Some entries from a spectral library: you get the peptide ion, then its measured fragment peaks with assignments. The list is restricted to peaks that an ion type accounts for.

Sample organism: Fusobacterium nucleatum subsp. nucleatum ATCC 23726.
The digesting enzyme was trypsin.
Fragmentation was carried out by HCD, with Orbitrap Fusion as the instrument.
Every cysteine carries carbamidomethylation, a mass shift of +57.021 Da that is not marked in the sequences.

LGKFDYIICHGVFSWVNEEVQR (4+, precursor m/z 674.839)
159.0920|58 "immonium W"
175.1193|23 "y1"
186.1242|13 "internal GK"
199.1810|19 "internal II-28"
227.1760|12 "internal II"
244.0934|8 "internal NE"
286.1521|13 "y2-17"
303.1785|15 "y2"
373.1367|8 "internal NEE"
402.2470|35 "y3"
446.2770|11 "b4"
531.2902|33 "y4"
561.3021|9 "b5"
642.3228|7 "y5-18"
652.8292|17 "b11^2"
660.3345|28 "y5"
702.3633|17 "b12^2"
724.3683|10 "b6"
757.3500|30 "y6-17"
774.3764|100 "y6"
775.8965|9 "b13^2"
810.4095|8 "b14-18^2"
810.9099|9 "b14-18^2 13C"
819.4152|7 "b14^2"
837.4504|10 "b7"
856.4167|7 "y7-17"
873.4439|14 "y7"
Confidence in the match: near certain